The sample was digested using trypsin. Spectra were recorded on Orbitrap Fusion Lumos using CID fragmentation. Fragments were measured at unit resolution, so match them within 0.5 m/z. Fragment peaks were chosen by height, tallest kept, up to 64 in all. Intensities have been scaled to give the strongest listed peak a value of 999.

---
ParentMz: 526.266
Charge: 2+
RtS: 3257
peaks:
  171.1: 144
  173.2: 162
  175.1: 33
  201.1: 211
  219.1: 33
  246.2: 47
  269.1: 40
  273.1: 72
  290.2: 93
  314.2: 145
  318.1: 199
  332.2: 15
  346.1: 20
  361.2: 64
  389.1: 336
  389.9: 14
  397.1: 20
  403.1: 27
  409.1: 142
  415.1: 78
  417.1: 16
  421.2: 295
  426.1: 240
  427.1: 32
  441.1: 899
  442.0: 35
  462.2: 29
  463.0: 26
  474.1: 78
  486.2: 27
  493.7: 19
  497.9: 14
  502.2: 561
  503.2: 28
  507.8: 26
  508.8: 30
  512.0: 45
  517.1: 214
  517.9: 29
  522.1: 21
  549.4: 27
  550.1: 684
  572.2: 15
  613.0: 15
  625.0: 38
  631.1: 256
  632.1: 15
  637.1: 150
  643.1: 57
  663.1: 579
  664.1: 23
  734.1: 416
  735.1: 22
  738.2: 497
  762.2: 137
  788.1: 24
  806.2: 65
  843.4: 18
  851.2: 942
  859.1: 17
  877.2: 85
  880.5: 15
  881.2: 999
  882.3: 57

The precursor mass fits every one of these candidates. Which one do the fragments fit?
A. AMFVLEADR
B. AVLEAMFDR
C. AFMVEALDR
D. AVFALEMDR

Answer: D, AVFALEMDR. Matches among the b and y ions: 5 for A, 7 for B, 8 for C and 16 for D.

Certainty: 99%
Annotated peaks:
- 171.1: b_2
- 175.1: y_1
- 273.1: y_2-NH3
- 290.2: y_2 or a_3
- 318.1: b_3
- 361.2: a_4
- 389.1: b_4
- 403.1: y_3-H2O
- 421.2: y_3
- 441.1: y_7++
- 474.1: a_5
- 502.2: b_5
- 503.2: b_5 13C
- 517.1: precursor-H2O++
- 550.1: y_4
- 631.1: b_6
- 632.1: b_6 13C
- 663.1: y_5
- 664.1: y_5 13C
- 734.1: y_6
- 735.1: y_6 13C
- 762.2: b_7
- 877.2: b_8
- 881.2: y_7
- 882.3: y_7 13C